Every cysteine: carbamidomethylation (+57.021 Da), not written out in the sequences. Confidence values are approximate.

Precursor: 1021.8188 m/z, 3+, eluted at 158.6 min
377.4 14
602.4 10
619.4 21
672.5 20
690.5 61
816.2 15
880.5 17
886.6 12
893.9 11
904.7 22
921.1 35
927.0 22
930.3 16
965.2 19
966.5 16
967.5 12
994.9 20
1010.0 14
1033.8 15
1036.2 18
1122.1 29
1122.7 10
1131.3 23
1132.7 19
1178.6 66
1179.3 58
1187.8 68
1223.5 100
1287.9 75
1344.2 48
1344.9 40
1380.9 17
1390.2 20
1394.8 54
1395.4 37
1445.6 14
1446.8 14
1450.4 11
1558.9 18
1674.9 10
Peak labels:
| m/z | ion |
|---|---|
| 1223.5 | b21++ |
| 1287.9 | b22++ |
| 1187.8 | b20++ |
| 1178.6 | b20-H2O++ |
| 690.5 | y6 |
| 1394.8 | b24++ |
| 1344.2 | b23++ |
| 1122.1 | b19-H2O++ |
| 1131.3 | b19++ |
| 904.7 | y8 |
| 619.4 | y5 |
| 672.5 | y6-H2O |
| 1132.7 | y10 |
| 1558.9 | b13 |
| 966.5 | b16++ |
| 1033.8 | y9 |
| 377.4 | y3 |
| 1445.6 | b12 |
| 1446.8 | b12 13C |
| 886.6 | y8-H2O |
| 1450.4 | b25-H2O++ |
| 602.4 | y5-NH3 |
Suggested sequence: ELPELDDEFAK(+43.01)DIDEEVETLAELTEK
ID confidence: 35%
Precursor neutral mass: 3062.435 Da

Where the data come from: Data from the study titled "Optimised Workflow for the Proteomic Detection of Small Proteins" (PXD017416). Sample species: Bacillus subtilis subsp. subtilis str. 168. Sample details: strain: 168 trp+; material: cells; extract: Lys-C digest; method: LTQ Orbitrap Elite, CID. Fragmentation by CID. MS2 resolution: low (0.5 m/z tolerance).